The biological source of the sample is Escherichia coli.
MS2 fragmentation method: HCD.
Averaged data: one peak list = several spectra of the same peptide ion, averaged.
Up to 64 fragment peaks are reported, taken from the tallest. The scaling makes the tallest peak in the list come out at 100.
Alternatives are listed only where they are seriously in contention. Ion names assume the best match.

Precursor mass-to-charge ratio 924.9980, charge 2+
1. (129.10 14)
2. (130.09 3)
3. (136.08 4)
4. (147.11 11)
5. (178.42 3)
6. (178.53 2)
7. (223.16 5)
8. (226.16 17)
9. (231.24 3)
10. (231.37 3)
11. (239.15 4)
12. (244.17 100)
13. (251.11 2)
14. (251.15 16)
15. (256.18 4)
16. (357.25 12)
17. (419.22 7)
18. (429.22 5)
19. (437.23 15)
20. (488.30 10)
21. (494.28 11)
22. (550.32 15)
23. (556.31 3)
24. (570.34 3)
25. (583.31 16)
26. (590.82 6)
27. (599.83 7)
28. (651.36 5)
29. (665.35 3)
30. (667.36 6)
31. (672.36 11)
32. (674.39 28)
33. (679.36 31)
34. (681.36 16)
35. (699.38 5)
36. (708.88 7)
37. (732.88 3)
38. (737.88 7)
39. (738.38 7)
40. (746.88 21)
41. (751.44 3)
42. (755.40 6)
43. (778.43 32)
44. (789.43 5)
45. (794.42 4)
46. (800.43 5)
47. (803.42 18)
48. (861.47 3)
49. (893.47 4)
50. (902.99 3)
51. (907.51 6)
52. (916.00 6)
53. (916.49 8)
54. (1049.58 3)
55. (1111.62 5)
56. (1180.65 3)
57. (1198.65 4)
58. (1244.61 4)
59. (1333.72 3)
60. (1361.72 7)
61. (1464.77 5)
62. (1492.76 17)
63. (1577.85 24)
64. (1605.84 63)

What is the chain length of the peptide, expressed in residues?
Residues: 16.

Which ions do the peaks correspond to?
147.11 = y1 | 244.17 = y2 | 357.25 = y3 | 651.36 = y5 | 738.38 = y6 | 1049.58 = y9 | 256.18 = b2 | 570.34 = b5 | 699.38 = b6 | 800.43 = b7 | 1111.62 = b10 | 556.31 = b10++ | 1198.65 = b11 | 599.83 = b11++ | 1361.72 = b12 | 681.36 = b12++ | 1492.76 = b13 | 746.88 = b13++ | 1605.84 = b14 | 803.42 = b14++ | 129.10 = y1-H2O | 130.09 = y1-NH3 | 226.16 = y2-H2O | 239.15 = b2-NH3 | 1180.65 = b11-H2O | 590.82 = b11-H2O++ | 672.36 = b12-H2O++ | 737.88 = b13-H2O++ | 794.42 = b14-H2O++ | 1333.72 = a12 | 1464.77 = a13 | 1577.85 = a14 | 916.00 = parent-H2O++ | 916.49 = parent-NH3++ | 251.11 = internal SY | 136.08 = Imm-Y

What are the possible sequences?
VRKGEETPTLSYMLPK (prob. 99%)

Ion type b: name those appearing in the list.
b2, b5, b6, b7, b10, b11, b12, b13 and b14.